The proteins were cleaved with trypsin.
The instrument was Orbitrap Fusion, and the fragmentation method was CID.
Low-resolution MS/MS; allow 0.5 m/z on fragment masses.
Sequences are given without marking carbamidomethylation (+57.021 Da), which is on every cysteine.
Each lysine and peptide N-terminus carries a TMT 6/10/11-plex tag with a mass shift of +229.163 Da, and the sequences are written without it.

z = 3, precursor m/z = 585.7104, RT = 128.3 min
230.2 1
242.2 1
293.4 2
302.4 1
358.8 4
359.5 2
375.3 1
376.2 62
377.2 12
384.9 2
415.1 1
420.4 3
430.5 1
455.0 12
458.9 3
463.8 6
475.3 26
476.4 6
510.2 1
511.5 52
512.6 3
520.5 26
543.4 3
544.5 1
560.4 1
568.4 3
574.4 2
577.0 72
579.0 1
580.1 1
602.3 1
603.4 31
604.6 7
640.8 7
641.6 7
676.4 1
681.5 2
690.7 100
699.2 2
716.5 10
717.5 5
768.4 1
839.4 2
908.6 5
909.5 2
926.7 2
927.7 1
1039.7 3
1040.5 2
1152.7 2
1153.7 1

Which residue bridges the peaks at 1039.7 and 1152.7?
The gap comes to 113.0. The residue that fits is leucine or isoleucine (L/I), residue mass 113.1.

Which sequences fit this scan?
{"VTLPGAASLIQVK": "almost certain, 99%"}

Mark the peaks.
358.8 y4++
376.2 y1
377.2 y1 13C
420.4 b7++
455.0 b8-H2O++
458.9 y6++
463.8 b8++
475.3 y2
476.4 y2 13C
511.5 b9-H2O++
520.5 b9++
543.4 b3
544.5 b3 13C
577.0 b10++
603.4 y3
640.8 b11++
690.7 b12++
716.5 y4
717.5 y4 13C
768.4 b6
839.4 b7
908.6 b8-H2O
909.5 b8-H2O 13C
926.7 b8
927.7 b8 13C
1039.7 b9
1040.5 b9 13C
1152.7 b10
1153.7 b10 13C

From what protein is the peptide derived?
RNA-binding protein BRN1 (PAPYR_11762, A0ABQ8U4S7), residues 76 to 88.

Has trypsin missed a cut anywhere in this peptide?
No missed cleavages.